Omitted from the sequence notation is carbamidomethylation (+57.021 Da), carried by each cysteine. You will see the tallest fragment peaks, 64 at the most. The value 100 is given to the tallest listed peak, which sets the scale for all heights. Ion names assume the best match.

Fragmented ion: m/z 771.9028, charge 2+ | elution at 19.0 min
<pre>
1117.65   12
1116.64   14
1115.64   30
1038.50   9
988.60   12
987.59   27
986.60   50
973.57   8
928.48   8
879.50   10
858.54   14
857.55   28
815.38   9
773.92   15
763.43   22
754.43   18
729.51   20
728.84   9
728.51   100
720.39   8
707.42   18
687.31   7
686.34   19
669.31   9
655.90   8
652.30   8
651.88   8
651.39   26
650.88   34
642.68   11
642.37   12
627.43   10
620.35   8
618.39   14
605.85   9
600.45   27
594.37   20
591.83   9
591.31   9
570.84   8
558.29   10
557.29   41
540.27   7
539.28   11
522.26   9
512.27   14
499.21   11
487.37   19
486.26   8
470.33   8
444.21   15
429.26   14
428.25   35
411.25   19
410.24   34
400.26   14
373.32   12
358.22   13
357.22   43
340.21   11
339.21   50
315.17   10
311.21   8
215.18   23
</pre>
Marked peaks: 373.32 -> y3 +ILK, 487.37 -> y4 +N, 600.45 -> y5 +L, 728.51 -> y7 +GA, 857.55 -> y8 +E, 986.60 -> y9 +E, 1115.64 -> y10 +E, 650.88 -> y12++ +NA, 707.42 -> y13++ +L, 357.22 -> b3 +ELN, 428.25 -> b4 +A, 557.29 -> b5 +E, 686.34 -> b6 +E, 815.38 -> b7 +E, 470.33 -> y4-NH3, 339.21 -> b3-H2O, 410.24 -> b4-H2O, 539.28 -> b5-H2O, 669.31 -> b6-NH3, 1038.50 -> b10-H2O, 215.18 -> a2, 400.26 -> a4, 358.22 -> b3 M+1, 429.26 -> b4 M+1, 558.29 -> b5 M+1, 687.31 -> b6 M+1, 858.54 -> y8 M+1, 987.59 -> y9 M+1, 1116.64 -> y10 M+1
Likeliest peptide: ELNAEEEGALNILK (almost certain, 99%)
Modified residues: none
Elemental formula: C66H111N17O25
Calculated mass: 1541.7937 Da
Intensity explained: 64%
Backbone bonds with an ion: 10 of 13
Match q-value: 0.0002
Protein: Vacuole localized DSC protein 1 (VLD1, P40570)
Organism: Saccharomyces cerevisiae
Measured neutral mass: 1541.791 Da

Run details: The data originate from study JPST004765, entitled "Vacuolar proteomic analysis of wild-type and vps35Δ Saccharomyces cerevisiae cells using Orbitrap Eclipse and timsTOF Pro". Sampled organism(s): Saccharomyces cerevisiae. Label-free proteomics of vacuoles isolated from wild-type and vps35Δ (retromer-deficient) Saccharomyces cerevisiae BY4741 cells harvested at stationary phase. The aim is to identify retromer cargoes that accumulate on vacuoles when retromer fails and that promote vacuolar membrane curvature linked to lipid droplet degradation. Protease used: trypsin. Fragments were measured at unit resolution, so match them within 0.5 m/z.